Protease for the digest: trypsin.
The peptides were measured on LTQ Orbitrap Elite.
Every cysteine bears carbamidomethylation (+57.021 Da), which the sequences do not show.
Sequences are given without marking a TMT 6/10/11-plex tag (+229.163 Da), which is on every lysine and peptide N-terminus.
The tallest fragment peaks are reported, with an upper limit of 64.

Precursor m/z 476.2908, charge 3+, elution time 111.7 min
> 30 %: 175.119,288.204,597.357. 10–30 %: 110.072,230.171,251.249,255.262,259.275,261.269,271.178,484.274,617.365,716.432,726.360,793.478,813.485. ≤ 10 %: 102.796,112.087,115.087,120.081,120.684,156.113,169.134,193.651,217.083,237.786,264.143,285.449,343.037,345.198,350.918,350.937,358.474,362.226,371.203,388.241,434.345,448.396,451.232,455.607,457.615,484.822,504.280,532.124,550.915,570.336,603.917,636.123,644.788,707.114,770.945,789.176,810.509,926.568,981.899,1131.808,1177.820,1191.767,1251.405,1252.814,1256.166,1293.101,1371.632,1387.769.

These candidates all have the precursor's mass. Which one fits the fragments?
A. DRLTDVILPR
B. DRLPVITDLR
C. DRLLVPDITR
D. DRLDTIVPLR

B. b and y ions that find a matching peak: 4 for A, 10 for B, 5 for C and 6 for D.

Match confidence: 99%
Peaks accounted for: y1 (175.119); y2 (288.204); y4 (504.280); y5 (617.365); y6 (716.432); y7 (813.485); y8 (926.568); b1 (345.198); b5 (810.509); b8 2+ (570.336); y2-NH3 (271.178); b2-NH3 (484.274); b3-NH3 (597.357); b5-NH3 (793.478); TD internal (217.083); imm(R-NH3) (112.087); tag ion (230.171)